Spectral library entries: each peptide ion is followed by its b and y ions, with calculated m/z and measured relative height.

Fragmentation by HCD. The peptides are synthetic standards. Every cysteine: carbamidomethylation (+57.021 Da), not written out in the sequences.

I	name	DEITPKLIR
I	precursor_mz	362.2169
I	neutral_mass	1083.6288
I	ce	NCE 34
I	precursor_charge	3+
mass/charge    abundance      assignment
--------------------------------------------
175.1190       250            y1
201.1472       10             y3++
245.0768       120            b2
265.1947       80             y4++
288.2030       200            y2
313.7210       1000           y5++
364.2449       440            y6++
401.2871       490            y3
420.7869       30             y7++
529.3820       320            y4
626.4348       550            y5
727.4825       60             y6

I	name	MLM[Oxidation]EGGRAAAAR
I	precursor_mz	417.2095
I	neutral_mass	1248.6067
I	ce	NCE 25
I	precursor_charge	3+
mass/charge    abundance      assignment
--------------------------------------------
175.1190       10             y1
245.1318       80             b2
365.2094       110            y8++
392.1672       20             b3
429.7307       230            y9++
503.2484       1000           y10++
559.7904       530            y11++

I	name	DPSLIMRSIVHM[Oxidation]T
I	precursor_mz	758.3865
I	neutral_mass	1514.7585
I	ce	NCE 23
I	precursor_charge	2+
mass/charge    abundance      assignment
--------------------------------------------
120.0655       20             y1
267.1009       80             y2
404.1598       190            y3
413.2031       20             b4
503.2282       60             y4
526.2871       40             b5
625.3397       130            b11++
652.3467       30             y11++
698.8574       270            b12++
700.8730       1000           y12++
703.3444       20             y6
859.4454       20             y7
990.4860       30             y8
1013.5448      40             b9
1103.5699      20             y9
1112.6133      120            b10
1249.6721      40             b11

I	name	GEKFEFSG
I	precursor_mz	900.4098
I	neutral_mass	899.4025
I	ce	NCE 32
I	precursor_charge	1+
mass/charge    abundance      assignment
--------------------------------------------
163.0713       60             y2
187.0713       120            b2
310.1397       100            y3
315.1663       270            b3
462.2347       1000           b4
591.2773       770            b5
714.3457       230            y6
738.3457       390            b6
825.3777       130            b7

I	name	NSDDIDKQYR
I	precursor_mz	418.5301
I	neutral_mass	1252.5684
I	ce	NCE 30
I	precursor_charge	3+
mass/charge    abundance      assignment
--------------------------------------------
175.1190       30             y1
202.0822       90             b2
297.6715       200            y4++
338.1823       60             y2
355.1850       740            y5++
411.7271       680            y6++
432.1361       10             b4
469.2405       840            y7++
526.7540       340            y8++
570.2700       330            y9++
594.3358       490            y4
709.3628       1000           y5
822.4468       160            y6
937.4738       90             y7

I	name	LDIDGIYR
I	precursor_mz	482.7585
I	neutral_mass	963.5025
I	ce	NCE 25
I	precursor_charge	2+
mass/charge    abundance      assignment
--------------------------------------------
175.1190       40             y1
229.1183       620            b2
338.1823       110            y2
342.2024       50             b3
368.7030       120            y6++
451.2664       40             y3
457.2293       70             b4
508.2878       530            y4
514.2507       20             b5
623.3148       940            y5
736.3988       1000           y6
851.4258       670            y7

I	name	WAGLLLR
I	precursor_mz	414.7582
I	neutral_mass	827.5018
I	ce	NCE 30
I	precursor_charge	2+
mass/charge    abundance      assignment
--------------------------------------------
175.1190       140            y1
258.1237       70             b2
288.2030       60             y2
315.1452       20             b3
401.2871       120            y3
514.3712       140            y4
571.3926       870            y5
642.4297       1000           y6

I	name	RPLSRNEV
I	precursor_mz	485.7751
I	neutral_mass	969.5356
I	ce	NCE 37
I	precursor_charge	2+
mass/charge    abundance      assignment
--------------------------------------------
118.0863       60             y1
254.1611       60             b2
305.6928       210            b5++
362.7143       80             b6++
367.2452       100            b3
407.7245       100            y7++
427.2356       230            b7++
454.2773       140            b4
604.3049       160            y5
717.3890       260            y6
814.4418       1000           y7

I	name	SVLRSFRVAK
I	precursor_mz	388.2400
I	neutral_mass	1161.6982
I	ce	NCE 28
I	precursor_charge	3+
mass/charge    abundance      assignment
--------------------------------------------
147.1128       70             y1
159.1128       600            y3++
187.1077       80             b2
218.1499       20             y2
423.7509       170            b7++
432.2641       40             y7++
456.2929       10             b4
473.2851       60             b8++
488.8062       1000           y8++
508.8036       220            b9++
538.3404       250            y9++
543.3250       20             b5
690.3933       10             b6
707.4199       40             y6